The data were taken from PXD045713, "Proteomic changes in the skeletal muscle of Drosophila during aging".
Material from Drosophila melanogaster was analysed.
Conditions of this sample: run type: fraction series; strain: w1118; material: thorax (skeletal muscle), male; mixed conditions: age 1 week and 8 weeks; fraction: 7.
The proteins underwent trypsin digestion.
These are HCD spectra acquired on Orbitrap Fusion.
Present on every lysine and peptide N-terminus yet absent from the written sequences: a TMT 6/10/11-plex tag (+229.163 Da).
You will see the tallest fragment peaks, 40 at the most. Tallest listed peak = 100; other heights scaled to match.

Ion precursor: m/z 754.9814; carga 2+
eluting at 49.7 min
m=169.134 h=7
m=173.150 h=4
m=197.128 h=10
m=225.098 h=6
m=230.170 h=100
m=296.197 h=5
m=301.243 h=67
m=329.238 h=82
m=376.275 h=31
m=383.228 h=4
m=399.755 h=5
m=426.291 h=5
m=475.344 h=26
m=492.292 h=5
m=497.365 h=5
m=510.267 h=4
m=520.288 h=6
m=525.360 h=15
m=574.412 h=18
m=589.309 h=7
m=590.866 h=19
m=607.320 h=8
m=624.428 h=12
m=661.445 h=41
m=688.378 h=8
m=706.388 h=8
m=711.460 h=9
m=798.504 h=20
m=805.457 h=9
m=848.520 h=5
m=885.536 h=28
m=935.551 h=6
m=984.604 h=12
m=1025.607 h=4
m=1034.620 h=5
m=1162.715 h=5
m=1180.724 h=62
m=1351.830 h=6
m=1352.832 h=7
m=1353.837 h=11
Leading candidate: VPVVSHSVVK (confidence 99%)
Calculated monoisotopic mass: 1507.9492 Da
Error: -0.6 ppm
Explained intensity: 89%
Backbone bonds with an ion: 9 of 9
Residues whose order the peaks leave open: none
Peaks accounted for: y1 = 376.275 | y2 = 475.344 | y3 = 574.412 | y4 = 661.445 | y5 = 798.504 | y5++ = 399.755 | y6 = 885.536 | y7 = 984.604 | y9 = 1180.724 | y9++ = 590.866 | b1 = 329.238 | b2 = 426.291 | b3 = 525.360 | b4 = 624.428 | b5 = 711.460 | b6 = 848.520 | b7 = 935.551 | b8 = 1034.620 | y9-H2O = 1162.715 | a1 = 301.243 | a3 = 497.365 | int PV-CO = 169.134 | int PV = 197.128 | int SH = 225.098 | int PVV = 296.197 | int PVVS = 383.228 | int PVVSH = 520.288 | int PVVSHS = 607.320 | whole tag = 230.170